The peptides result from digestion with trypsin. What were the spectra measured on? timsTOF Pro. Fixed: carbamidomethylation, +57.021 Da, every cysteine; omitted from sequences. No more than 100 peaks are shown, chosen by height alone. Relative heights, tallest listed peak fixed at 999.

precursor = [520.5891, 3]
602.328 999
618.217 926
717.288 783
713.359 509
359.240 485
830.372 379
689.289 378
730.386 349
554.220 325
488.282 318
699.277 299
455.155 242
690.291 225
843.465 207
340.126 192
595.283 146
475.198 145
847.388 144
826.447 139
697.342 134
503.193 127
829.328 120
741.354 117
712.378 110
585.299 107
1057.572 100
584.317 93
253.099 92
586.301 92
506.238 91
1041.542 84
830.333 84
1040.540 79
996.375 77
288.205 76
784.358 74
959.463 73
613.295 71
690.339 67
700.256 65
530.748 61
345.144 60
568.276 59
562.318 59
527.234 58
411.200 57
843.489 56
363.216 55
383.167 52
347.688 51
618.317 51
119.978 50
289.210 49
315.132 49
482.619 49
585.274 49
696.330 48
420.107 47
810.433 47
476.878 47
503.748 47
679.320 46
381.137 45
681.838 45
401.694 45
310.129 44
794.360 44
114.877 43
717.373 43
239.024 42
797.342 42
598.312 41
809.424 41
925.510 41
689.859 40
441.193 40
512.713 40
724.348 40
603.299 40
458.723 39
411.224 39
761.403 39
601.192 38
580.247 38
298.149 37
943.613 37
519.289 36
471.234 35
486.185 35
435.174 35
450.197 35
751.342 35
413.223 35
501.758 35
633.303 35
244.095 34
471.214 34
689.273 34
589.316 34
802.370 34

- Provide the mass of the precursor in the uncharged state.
  1558.745 Da, found by subtracting 1.00728 from the m/z and multiplying the difference by 3.

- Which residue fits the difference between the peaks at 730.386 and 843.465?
  Spacing 113.079 -> leucine or isoleucine (L/I), residue mass 113.084.

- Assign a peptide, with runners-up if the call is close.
  YDSHDVLQNEALR (confidence 0.99)

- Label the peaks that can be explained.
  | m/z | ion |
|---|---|
| 602.328 | y5 |
| 618.217 | b5 |
| 717.288 | b6 |
| 713.359 | y6-NH3 |
| 359.240 | y3 |
| 830.372 | b7 |
| 689.289 | a6 |
| 730.386 | y6 |
| 488.282 | y4 |
| 699.277 | b6-H2O |
| 455.155 | int DSHD |
| 690.291 | a6+i |
| 843.465 | y7 |
| 340.126 | int DSH |
| 475.198 | a4 |
| 826.447 | y7-NH3 |
| 503.193 | b4 |
| 712.378 | y6-H2O |
| 585.299 | y5-NH3 |
| 1057.572 | y9 |
| 584.317 | y5-H2O |
| 1041.542 | y9-NH3+i |
| 1040.540 | y9-NH3 |
| 288.205 | y2 |
| 690.339 | y12-NH3^2 |
| 315.132 | int NEA |
| 925.510 | y8-NH3 |
| 244.095 | int NE |